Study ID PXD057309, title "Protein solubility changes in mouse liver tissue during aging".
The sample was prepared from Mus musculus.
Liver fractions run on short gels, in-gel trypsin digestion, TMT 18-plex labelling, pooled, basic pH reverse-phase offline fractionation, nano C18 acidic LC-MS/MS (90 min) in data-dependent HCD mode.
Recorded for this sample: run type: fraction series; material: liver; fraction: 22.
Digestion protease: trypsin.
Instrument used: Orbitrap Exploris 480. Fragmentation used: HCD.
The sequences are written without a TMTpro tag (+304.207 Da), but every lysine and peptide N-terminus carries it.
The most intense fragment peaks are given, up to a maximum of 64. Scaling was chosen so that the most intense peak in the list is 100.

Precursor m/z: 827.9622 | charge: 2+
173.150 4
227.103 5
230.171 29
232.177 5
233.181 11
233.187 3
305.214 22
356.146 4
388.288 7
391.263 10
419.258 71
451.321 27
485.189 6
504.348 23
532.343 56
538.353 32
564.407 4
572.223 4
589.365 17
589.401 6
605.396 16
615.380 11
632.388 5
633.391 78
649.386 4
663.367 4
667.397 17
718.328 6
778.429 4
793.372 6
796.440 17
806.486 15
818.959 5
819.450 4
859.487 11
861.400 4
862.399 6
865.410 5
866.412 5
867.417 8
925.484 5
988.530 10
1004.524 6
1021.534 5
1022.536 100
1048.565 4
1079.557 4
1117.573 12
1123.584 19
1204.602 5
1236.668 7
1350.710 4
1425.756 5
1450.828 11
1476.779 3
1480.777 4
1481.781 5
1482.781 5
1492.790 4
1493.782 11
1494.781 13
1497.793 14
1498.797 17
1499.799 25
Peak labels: 451.321 y1 | 538.353 y2 | 667.397 y3 | 796.440 y4 | 925.484 y5 | 1022.536 y6 | 1123.584 y7 | 1236.668 y8 | 419.258 b1 | 532.343 b2 | 633.391 b3 | 859.487 b5 | 988.530 b6 | 1117.573 b7 | 1204.602 b8 | 649.386 y3-H2O | 778.429 y4-H2O | 1004.524 y6-H2O | 615.380 b3-H2O | 391.263 a1 | 504.348 a2 | 605.396 a3 | 818.959 precursor-H2O++ | 819.450 precursor-NH3++ | 227.103 internal PE | 356.146 internal PEE | 485.189 internal PEEE | 572.223 internal PEEES | 305.214 whole tag
Leading candidate: NLTPEEESK - 99%
Chemical formula: C59[13C]14H121N13[15N]4O25; Mass error: +1.7 ppm; Intensity explained: 67%; Cleavages seen: 8 of 8; Source protein: Phosphatase and actin regulator 4 (Phactr4, Q501J7); Residues: 132-140; Organism: Mus musculus; Order not shown by the fragments: none